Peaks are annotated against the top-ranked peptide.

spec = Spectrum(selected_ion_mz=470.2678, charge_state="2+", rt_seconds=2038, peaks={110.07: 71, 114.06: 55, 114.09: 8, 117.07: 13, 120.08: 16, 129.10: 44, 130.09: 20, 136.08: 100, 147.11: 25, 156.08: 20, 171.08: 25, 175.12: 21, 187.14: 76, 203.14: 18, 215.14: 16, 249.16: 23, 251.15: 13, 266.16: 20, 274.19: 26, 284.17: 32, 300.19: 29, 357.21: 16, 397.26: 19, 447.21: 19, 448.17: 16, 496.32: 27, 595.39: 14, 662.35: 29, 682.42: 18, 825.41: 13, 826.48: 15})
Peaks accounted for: 110.07: imm H; 114.06: b1; 129.10: y1-H2O; 130.09: y1-NH3; 147.11: y1; 171.08: b2; 266.16: y2-H2O; 284.17: y2; 397.26: y3; 496.32: y4; 595.39: y5; 682.42: y6; 826.48: y8
Putative peptide: (+42.01)-AGSSVVLHK
Certainty: 99%
Other possibilities: none found
Formula: C41H70N12O13
Calculated monoisotopic mass: 938.5185 Da
Intensity explained: 45%
Protein: Galectin (LOC100066370, F6SX07)
Location: 2-10
Protein's organism: Equus caballus
Neutral mass: 938.521 Da

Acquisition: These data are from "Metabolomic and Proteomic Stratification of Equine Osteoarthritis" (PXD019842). Organism: Equus caballus. Sample conditions: material: synovial fluid; extract: ProteoMiner depleted. Proteolysis: trypsin. Tandem mass spectra were obtained on Q Exactive.